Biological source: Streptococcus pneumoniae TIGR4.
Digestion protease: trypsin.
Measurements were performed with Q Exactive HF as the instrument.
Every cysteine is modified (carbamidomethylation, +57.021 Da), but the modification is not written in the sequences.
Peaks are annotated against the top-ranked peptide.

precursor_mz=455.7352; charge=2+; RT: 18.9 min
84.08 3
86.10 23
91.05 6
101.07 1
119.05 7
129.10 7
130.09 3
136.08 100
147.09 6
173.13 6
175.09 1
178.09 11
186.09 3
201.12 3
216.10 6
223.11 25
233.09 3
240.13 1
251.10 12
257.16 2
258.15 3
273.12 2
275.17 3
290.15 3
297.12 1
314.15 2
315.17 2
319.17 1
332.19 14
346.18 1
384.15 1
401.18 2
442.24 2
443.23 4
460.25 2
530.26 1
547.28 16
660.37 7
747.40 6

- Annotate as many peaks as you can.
  84.08 = immonium K-NH3, 86.10 = immonium L/I, 101.07 = immonium Q, 130.09 = y(1)-NH3, 136.08 = immonium Y, 173.13 = internal-SI-CO, 186.09 = internal-QG, 201.12 = internal-SI, 216.10 = internal-SQ, 223.11 = a(2), 233.09 = b(2)-H2O, 251.10 = b(2), 257.16 = y(2)-H2O, 258.15 = y(2)-NH3, 273.12 = internal-SQG, 275.17 = y(2), 314.15 = internal-QGQ, 315.17 = y(3)-NH3, 332.19 = y(3), 346.18 = b(3)-H2O, 401.18 = internal-SQGQ, 460.25 = y(4), 530.26 = y(5)-NH3, 547.28 = y(5), 660.37 = y(6), 747.40 = y(7)

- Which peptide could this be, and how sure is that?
  YSISQGQK
Match probability: 99%

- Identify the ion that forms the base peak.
  The signal at m/z 136.08 corresponds to immonium Y, namely the immonium ion of tyrosine.

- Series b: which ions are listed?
  b2.

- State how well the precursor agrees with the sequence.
  The m/z should be 455.7351 in theory, so the error is +0.3 ppm.